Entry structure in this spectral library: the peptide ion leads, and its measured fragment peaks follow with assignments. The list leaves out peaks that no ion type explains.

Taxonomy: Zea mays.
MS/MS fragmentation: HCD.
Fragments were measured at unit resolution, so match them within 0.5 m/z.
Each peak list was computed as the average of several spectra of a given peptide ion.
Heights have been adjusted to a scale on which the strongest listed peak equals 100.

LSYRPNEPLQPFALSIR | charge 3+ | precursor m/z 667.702
pic 136.10 / 8 "immonium Y"
pic 173.24 / 6 "a2"
pic 175.15 / 7 "y1"
pic 183.26 / 7 "b2-H2O"
pic 201.22 / 6 "b2"
pic 375.34 / 5 "y3"
pic 402.50 / 11 "y7++"
pic 430.94 / 5 "b7++"
pic 457.42 / 8 "y8-H2O++"
pic 479.36 / 10 "b8++"
pic 488.47 / 7 "y4"
pic 520.44 / 6 "b4"
pic 559.47 / 17 "y5"
pic 560.46 / 4 "y5 isotope"
pic 706.58 / 14 "y6"
pic 707.57 / 6 "y6 isotope"
pic 731.53 / 5 "b6"
pic 757.51 / 8 "b13++"
pic 786.60 / 4 "y7-NH3"
pic 803.59 / 100 "y7"
pic 804.55 / 33 "y7 isotope"
pic 832.55 / 10 "a7"
pic 860.55 / 33 "b7"
pic 861.54 / 14 "b7 isotope"
pic 931.66 / 12 "y8"
pic 932.66 / 5 "y8 isotope"
pic 944.77 / 3 "y16++"
pic 957.59 / 4 "b8"
pic 1042.64 / 15 "a9"
pic 1070.66 / 19 "b9"
pic 1071.64 / 9 "b9 isotope"
pic 1198.71 / 16 "b10"
pic 1199.68 / 7 "b10 isotope"
Reliability: secure, 99%

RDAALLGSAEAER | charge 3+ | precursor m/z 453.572
pic 175.17 / 34 "y1"
pic 272.20 / 7 "b2"
pic 304.18 / 13 "y2"
pic 343.20 / 6 "b3"
pic 360.28 / 4 "y7++"
pic 375.23 / 31 "y3"
pic 376.21 / 5 "y3 isotope"
pic 386.25 / 13 "a4"
pic 414.30 / 43 "b4"
pic 415.25 / 5 "b4 isotope"
pic 486.32 / 6 "y4-H2O"
pic 499.38 / 55 "a5"
pic 504.28 / 35 "y4"
pic 505.30 / 5 "y4 isotope"
pic 527.38 / 100 "b5"
pic 575.41 / 23 "y5"
pic 576.37 / 4 "y5 isotope"
pic 622.46 / 4 "b6-H2O"
pic 640.47 / 14 "b6"
pic 662.37 / 18 "y6"
pic 663.43 / 4 "y6 isotope"
pic 697.52 / 14 "b7"
pic 701.40 / 16 "y7-H2O"
pic 719.43 / 62 "y7"
pic 720.42 / 14 "y7 isotope"
pic 766.48 / 8 "b8-H2O"
pic 832.51 / 7 "y8"
Reliability: secure, 99%